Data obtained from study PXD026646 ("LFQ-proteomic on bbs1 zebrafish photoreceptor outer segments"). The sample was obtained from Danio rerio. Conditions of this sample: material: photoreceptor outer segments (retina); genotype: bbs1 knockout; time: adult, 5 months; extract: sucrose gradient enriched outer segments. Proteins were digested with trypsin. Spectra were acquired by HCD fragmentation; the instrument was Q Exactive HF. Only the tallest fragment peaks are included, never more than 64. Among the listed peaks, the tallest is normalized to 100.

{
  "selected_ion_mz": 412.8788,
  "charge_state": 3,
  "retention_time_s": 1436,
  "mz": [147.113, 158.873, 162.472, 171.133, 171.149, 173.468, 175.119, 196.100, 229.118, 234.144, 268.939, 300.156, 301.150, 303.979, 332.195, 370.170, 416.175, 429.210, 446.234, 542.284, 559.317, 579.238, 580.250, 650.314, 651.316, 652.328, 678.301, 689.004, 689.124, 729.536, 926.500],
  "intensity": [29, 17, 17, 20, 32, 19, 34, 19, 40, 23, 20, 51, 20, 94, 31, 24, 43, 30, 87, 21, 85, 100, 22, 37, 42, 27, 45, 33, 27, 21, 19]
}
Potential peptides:
  KGDDYVINGQK (99%)
Modifications: none; Elemental formula: C53H85N15O19; Precursor error: -0.0 ppm; Protein's organism: Danio rerio; Precursor neutral mass: 1235.615 Da; Residues whose order the peaks leave open: K1-D3, G9-Q10
Annotated peaks:
147.113 y1
332.195 y3
446.234 y4
559.317 y5
301.150 b3
416.175 b4
579.238 b5
678.301 b6
429.210 y4-NH3
650.314 a6